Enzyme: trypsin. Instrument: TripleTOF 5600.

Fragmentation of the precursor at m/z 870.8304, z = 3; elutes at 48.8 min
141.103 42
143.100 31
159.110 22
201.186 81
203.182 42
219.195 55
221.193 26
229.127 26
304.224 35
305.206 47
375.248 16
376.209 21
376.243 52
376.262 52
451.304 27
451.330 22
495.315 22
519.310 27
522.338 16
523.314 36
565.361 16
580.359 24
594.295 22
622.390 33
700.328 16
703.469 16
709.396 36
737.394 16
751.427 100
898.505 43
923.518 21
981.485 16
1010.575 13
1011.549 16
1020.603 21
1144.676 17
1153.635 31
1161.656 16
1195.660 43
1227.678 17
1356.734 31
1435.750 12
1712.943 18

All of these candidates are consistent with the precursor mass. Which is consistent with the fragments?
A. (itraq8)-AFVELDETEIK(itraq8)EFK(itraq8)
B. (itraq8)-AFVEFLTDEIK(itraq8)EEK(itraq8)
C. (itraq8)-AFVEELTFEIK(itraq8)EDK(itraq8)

Answer: B, (itraq8)-AFVEFLTDEIK(itraq8)EEK(itraq8). How many b and y ions does each candidate match? 5 for A, 8 for B and 4 for C.

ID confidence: 99%
Assigned peaks: 580.359 y2, 709.396 y3, 376.243 b1, 523.314 b2, 622.390 b3, 751.427 b4, 898.505 b5, 1227.678 b8, 495.315 a2